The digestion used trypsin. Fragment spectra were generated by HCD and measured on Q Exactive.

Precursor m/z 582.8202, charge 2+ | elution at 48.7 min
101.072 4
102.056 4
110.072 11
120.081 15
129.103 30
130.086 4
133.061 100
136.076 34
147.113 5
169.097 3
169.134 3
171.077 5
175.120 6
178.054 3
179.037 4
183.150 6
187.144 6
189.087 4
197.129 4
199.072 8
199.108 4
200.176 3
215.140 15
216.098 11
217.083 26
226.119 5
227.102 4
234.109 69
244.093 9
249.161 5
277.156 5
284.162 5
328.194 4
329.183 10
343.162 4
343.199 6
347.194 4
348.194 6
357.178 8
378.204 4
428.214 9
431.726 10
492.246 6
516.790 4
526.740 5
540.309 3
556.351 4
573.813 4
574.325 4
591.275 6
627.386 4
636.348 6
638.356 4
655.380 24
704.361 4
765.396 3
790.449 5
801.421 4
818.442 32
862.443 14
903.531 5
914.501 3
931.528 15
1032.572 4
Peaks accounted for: 101.07 imm(Q); 133.06 y1; 136.08 imm(Y); 187.14 LT-CO internal; 197.13 LT-H2O internal; 200.18 a2; 215.14 LT internal; 216.10 y2-H2O; 217.08 y2-NH3; 234.11 y2; 244.09 DQ internal; 249.16 YL-CO internal; 277.16 YL internal; 284.16 b5-NH3^2+; 328.19 b6^2+; 329.18 y3-H2O; 343.16 VDQ internal; 343.20 b3; 347.19 y3; 348.19 LAY internal; 357.18 DQL internal; 378.20 YLT internal; 428.21 DQLA internal; 492.25 y4-H2O; 516.79 b9^2+; 573.81 precursor-H2O^2+; 627.39 a6; 638.36 b6-NH3; 655.38 b6; 790.45 a7; 801.42 b7-NH3; 818.44 b7; 903.53 a8; 914.50 b8-NH3; 931.53 b8; 1032.57 b9
Proposed peptides:
1) KVDQLAYLTN (confidence 99%)
Formula: C52H85N13O17 | Error: +6.2 ppm | Bonds covered: 5 of 9 | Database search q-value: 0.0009 | Observed mass: 1163.626 Da | Cleavage: one end was not made by the enzyme